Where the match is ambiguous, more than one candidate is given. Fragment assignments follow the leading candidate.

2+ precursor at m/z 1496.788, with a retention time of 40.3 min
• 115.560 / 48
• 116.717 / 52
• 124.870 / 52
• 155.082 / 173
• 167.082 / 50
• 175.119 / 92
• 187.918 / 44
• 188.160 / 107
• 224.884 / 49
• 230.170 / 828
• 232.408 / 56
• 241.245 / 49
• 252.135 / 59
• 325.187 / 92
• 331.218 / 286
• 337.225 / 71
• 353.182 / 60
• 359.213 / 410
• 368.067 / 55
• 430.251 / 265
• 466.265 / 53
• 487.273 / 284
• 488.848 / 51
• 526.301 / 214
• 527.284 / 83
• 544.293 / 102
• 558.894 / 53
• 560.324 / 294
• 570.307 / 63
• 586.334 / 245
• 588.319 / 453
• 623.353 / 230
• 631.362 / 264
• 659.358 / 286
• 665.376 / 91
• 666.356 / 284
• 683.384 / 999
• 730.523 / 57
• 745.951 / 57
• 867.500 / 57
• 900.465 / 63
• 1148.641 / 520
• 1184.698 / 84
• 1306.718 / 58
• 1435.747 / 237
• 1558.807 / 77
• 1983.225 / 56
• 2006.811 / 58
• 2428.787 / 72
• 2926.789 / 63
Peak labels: y7 at 683.384, intact tag at 230.170, y12 at 1148.641, b4 at 588.319, b1 at 359.213, a4 at 560.324, a1 at 331.218, b5 at 659.358, b3 at 487.273, y7-NH3 at 666.356, b2 at 430.251, a5 at 631.362, y6 at 586.334, y15 at 1435.747, internal-PG at 155.082, y1 at 175.119, internal-PGLG at 325.187, y7-H2O at 665.376, b8 at 1184.698, b4-H2O at 570.307, internal-ASPP at 353.182, internal-PPG at 252.135, y14 at 1306.718, y9 at 867.500, internal-PPSAL at 466.265
Assignment: (+229.16)-EAGTAPAK(+229.16)EEDEASPPSALPPGLGSR
Estimated probability: 0.99
Close rivals: none close
Calculated mass: 2991.5555 Da
Cleavages seen: 13 of 25
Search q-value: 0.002
From protein: MyBP-C slow (Mybpc1, G0YZM8)
Species: Mus musculus
Order not shown by the fragments: P6-K8, E9-D11, A13-S14, P15-S17, A18-L19, P21-S25

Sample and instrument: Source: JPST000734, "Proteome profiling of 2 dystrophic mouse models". In terms of species, the sample is from Mus musculus. The sample: strain: C57BL/6 background; material: tibialis anterior muscle; health: mixed: healthy and Duchenne muscular dystrophy models; time: 16 weeks of age; multiplexed genotypes: wild type, mdx, mdx52 (3 mice each); fraction: IEF fraction 34. Digestion of the proteins employed trypsin. Instrument: Q Exactive (fragmentation by HCD).